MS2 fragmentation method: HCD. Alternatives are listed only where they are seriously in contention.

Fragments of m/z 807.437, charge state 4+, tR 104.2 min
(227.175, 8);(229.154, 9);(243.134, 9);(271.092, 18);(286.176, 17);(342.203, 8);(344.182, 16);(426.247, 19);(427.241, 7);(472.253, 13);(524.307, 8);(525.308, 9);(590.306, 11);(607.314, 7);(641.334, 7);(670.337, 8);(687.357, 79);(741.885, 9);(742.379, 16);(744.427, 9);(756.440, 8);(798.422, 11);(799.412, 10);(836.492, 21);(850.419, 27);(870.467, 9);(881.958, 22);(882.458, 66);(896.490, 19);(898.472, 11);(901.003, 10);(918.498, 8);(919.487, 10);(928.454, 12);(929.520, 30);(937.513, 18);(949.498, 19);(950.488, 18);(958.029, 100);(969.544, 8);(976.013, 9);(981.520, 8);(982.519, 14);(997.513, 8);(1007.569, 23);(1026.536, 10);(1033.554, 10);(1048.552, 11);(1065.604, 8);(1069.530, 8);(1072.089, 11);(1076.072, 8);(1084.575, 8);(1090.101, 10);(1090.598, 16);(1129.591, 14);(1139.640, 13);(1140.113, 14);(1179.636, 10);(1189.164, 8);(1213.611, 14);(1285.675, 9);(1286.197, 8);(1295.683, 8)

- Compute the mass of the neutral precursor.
  3225.719 Da = 4 × (m/z − 1.00728).

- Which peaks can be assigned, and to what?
  590.31 y4, 687.36 y5, 344.18 y5^2, 850.42 y6, 949.50 y7, 1048.55 y8, 744.43 y12^2, 836.49 y14^2, 901.00 y15^2, 929.52 y16^2, 958.03 y17^2, 1007.57 y18^2, 1072.09 y19^2, 1129.59 y20^2, 1285.68 y23^2, 286.18 b3, 472.25 b4, 756.44 b7, 870.47 b8, 969.54 b9, 1084.58 b10, 1213.61 b11, 607.31 b11^2, 1033.55 b20^2, 1090.10 b21^2, 1139.64 b22^2, 1189.16 b23^2, 670.34 y5-NH3, 1295.68 b12-NH3, 227.18 int LL, 1090.60 b21^2 13C

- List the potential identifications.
  TALWGKVNVDEVGGEALGRLLVVYPWTQR
Assignment confidence: 0.99
Close rivals: none

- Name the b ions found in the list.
  b3, b4, b7, b8, b9, b10, b11, b20, b21, b22 and b23.

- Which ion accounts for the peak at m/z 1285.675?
  The peak at m/z 1285.675 is y23^2: the last 23 residues (VNVDEVGGEALGRLLVVYPWTQR), charge 2+.